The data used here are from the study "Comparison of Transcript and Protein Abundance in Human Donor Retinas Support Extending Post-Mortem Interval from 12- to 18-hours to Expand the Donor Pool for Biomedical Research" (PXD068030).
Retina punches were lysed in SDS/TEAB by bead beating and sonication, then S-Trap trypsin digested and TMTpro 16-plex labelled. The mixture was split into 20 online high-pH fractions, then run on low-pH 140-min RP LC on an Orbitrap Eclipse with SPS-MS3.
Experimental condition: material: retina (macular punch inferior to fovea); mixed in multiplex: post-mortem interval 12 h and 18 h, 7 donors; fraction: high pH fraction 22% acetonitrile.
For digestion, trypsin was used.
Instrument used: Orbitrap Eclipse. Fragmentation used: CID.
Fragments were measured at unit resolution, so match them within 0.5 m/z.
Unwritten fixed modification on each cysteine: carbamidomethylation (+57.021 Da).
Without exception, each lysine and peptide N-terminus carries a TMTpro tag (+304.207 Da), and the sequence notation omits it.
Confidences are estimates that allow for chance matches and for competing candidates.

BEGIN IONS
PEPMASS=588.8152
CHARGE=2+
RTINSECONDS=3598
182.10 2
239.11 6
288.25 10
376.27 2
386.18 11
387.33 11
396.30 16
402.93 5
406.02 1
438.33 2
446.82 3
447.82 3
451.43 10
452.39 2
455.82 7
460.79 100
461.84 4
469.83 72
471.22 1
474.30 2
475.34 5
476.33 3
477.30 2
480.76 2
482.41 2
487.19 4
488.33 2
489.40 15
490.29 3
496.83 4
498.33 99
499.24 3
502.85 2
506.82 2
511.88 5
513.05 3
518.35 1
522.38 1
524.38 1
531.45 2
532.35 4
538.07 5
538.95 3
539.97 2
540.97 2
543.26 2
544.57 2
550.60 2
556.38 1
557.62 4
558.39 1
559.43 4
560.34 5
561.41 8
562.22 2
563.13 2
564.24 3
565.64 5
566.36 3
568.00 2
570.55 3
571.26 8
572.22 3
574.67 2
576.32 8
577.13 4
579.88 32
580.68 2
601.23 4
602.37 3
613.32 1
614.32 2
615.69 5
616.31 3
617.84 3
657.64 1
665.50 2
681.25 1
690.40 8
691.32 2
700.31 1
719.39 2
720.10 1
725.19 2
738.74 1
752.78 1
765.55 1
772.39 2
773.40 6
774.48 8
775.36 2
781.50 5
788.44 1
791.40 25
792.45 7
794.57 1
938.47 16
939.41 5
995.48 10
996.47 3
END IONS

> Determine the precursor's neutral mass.
Take the m/z, subtract 1.00728, multiply what remains by 2, and you get 1175.616 Da.

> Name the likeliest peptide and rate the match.
ATVNTFGY
Probability correct: 99%

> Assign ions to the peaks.
parent-H2O 2+ = 579.88; b(5) = 791.40; b(6) = 938.47; y(3) = 386.18; b(7) = 995.48; b(3) = 576.32; b(4) = 690.40; b(5)-NH3 = 774.48; b(5) M+1 = 792.45; b(5)-H2O = 773.40; y(2) = 239.11; b(6) M+1 = 939.41; y(4) = 487.19; y(5) = 601.23; b(3) M+1 = 577.13; b(7) M+1 = 996.47; b(2) = 477.30; y(4) M+1 = 488.33; b(4) M+1 = 691.32; b(5)-NH3 M+1 = 775.36

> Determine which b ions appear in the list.
b2, b3, b4, b5, b6 and b7.

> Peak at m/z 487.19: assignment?
The ion y(4) accounts for m/z 487.19: the last 4 residues (TFGY), charge 1+.